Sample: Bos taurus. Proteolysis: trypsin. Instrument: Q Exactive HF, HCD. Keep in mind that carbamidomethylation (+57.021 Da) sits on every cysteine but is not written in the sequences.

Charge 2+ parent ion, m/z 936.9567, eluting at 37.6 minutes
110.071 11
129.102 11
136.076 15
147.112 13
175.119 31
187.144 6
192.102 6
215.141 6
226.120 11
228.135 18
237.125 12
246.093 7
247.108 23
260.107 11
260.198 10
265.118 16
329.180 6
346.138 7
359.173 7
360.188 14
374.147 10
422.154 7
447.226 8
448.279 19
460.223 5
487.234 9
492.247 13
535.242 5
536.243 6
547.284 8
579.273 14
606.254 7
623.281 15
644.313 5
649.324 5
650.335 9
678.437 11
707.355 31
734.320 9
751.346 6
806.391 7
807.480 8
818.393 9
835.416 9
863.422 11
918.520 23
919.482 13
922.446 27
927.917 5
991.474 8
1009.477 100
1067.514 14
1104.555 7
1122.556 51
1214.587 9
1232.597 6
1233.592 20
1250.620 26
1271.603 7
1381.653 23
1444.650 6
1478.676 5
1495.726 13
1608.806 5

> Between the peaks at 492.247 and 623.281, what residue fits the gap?
A gap of 131.034 fits methionine (M), residue mass 131.040.

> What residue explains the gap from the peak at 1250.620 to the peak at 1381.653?
The spacing comes out at 131.033. That corresponds to methionine (M), residue mass 131.040.

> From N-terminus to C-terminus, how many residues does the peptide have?
The peptide has 17 residues.

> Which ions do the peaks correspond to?
129.10 y(1)-H2O+ | 136.08 immonium Y | 147.11 y(1)+ | 187.14 internal TL-CO | 215.14 internal TL | 228.14 internal LN | 237.13 a(2)+ | 247.11 b(2)-H2O+ | 260.11 internal MQ | 260.20 y(2)+ | 265.12 b(2)+ | 329.18 internal TLN | 359.17 internal LNM | 360.19 b(3)-H2O+ | 374.15 internal NMQ | 448.28 y(4)+ | 460.22 internal TLNM | 487.23 internal LNMQ | 492.25 b(4)+ | 606.25 b(5)-NH3+ | 623.28 b(5)+ | 650.34 y(6)+ | 707.36 y(7)+ | 734.32 b(6)-NH3+ | 751.35 b(6)+ | 818.39 y(8)-NH3+ | 835.42 y(8)+ | 922.45 y(9)+ | 991.47 y(10)-H2O+ | 1009.48 y(10)+ | 1104.56 y(11)-H2O+ | 1122.56 y(11)+ | 1232.60 y(12)-H2O+ | 1233.59 y(12)-NH3+ | 1250.62 y(12)+ | 1381.65 y(13)+ | 1478.68 y(14)-NH3+ | 1495.73 y(14)+ | 1608.81 y(15)+

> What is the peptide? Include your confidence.
YTLNMQISSQGSDSTLK
Reliability: near certain, 99%
Other candidates: none close

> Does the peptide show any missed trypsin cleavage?
No.

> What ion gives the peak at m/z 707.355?
m/z 707.355 represents y(7)+, namely the last 7 residues (GSDSTLK), charge 1+.